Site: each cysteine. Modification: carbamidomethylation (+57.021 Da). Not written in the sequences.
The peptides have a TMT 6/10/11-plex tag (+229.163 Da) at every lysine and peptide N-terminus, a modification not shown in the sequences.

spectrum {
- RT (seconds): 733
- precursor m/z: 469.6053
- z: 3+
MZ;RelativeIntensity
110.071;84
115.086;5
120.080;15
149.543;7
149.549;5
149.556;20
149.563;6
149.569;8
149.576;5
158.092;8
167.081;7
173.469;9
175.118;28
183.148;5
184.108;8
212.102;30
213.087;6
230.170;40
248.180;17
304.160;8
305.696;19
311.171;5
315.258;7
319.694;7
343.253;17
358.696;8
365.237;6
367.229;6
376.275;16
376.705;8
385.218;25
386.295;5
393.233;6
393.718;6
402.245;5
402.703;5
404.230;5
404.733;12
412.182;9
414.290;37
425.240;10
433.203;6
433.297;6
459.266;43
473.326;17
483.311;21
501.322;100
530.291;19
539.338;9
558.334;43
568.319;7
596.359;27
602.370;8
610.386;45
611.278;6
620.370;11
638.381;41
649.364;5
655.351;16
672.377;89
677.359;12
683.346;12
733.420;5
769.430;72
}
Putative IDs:
* LASHPNVGNIR [confident, 99%]
Elemental formula: C58[13C]4H104N19[15N]O17
Error: -3.7 ppm
Intensity explained: 71%
Bond coverage: 9 of 10
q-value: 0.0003
Protein match: Aminotransferase-like protein (CTHT_0034100, G0S642)
Organism: Chaetomium thermophilum
Neutral mass: 1405.794 Da
Order not shown by the fragments: N9-I10
Assigned peaks:
- y1, 175.118
- y3, 402.245
- y4, 459.266
- y5, 558.334
- y6, 672.377
- y7, 769.430
- y7^2+, 385.218
- b1, 343.253
- b2, 414.290
- b3, 501.322
- b4, 638.381
- b4^2+, 319.694
- b6^2+, 425.240
- y1-NH3, 158.092
- y6-NH3, 655.351
- y7-NH3^2+, 376.705
- b3-H2O, 483.311
- b4-H2O, 620.370
- a1, 315.258
- a2, 386.295
- a3, 473.326
- a4, 610.386
- int. PN-CO, 184.108
- int. PN, 212.102
- int. PNV, 311.171
- Imm-H, 110.071
- whole tag, 230.170

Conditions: The sample is from Thermochaetoides thermophila. Mycelium ground in liquid nitrogen, phenol extraction, trypsin digestion, TMT-10plex labelling, high-pH reversed-phase fractionation; HILIC glycopeptide enrichment with PNGase F deglycosylation; nanoLC-MS/MS data-dependent acquisition on Orbitrap. Recorded for this sample: strain: CGMCC 3.17990; material: mycelium; medium: CCM medium; time: 3 days growth; temperature: 30, 50 and 55 °C mixed in one TMT set; fraction: 4. Cleaved with trypsin. Data were collected with HCD fragmentation on Q Exactive Plus.